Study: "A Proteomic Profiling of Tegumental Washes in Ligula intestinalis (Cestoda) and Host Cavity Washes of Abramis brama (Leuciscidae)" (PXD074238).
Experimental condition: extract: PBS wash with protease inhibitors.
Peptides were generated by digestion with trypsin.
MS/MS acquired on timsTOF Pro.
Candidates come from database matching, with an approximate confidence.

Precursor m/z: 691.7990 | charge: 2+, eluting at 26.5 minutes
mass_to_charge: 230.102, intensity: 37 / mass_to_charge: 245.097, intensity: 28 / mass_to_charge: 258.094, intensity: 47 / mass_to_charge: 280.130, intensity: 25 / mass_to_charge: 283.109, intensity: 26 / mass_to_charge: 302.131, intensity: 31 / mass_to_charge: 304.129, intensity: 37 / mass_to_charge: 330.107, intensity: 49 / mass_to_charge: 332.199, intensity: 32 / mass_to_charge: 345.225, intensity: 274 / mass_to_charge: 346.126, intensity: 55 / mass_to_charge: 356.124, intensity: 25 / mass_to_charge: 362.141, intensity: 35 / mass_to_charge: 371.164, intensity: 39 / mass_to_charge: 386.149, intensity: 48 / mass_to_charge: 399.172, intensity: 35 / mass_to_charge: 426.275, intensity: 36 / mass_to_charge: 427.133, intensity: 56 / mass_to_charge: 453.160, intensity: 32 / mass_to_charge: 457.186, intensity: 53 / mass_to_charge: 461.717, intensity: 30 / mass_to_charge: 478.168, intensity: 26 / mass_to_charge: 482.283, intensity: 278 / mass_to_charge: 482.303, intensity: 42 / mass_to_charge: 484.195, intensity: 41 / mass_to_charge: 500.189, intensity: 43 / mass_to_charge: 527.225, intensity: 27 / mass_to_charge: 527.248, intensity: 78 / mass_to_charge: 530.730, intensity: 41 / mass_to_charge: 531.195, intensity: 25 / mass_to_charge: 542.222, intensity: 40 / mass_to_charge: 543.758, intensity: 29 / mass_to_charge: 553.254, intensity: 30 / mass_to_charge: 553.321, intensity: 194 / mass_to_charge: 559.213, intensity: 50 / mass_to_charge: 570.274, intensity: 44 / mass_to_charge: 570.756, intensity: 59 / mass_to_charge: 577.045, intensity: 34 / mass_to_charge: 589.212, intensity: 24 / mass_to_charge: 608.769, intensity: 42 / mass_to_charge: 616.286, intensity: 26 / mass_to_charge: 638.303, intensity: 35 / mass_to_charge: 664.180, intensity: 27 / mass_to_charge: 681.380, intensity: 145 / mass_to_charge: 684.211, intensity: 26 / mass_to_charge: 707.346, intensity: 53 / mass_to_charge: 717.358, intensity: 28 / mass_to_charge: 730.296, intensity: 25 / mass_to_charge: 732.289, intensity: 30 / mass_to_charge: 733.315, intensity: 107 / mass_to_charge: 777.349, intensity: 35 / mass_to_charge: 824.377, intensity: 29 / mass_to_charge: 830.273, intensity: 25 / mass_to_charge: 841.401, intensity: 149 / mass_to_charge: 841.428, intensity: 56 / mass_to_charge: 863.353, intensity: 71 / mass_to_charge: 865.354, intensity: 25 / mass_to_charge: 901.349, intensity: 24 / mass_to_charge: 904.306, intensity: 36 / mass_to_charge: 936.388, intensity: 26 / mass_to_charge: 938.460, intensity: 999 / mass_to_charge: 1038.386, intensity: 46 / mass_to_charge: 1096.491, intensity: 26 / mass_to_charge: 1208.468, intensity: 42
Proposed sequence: C(pyrocam)VSDPC(cam)QAHAVR
ID confidence: 0.75
Could also be: something unlisted (0.25)
Labelled peaks:
mz,ion
345.225,y3
482.283,y4
553.321,y5
681.380,y6
841.401,y7
938.460,y8
527.248,y9++
570.756,y10++
330.107,b3
830.273,b7
1038.386,b9
1208.468,b11
824.377,y7-NH3
427.133,b4-H2O
684.211,b6-H2O
386.149,internal PC(cam)Q
457.186,internal PC(cam)QA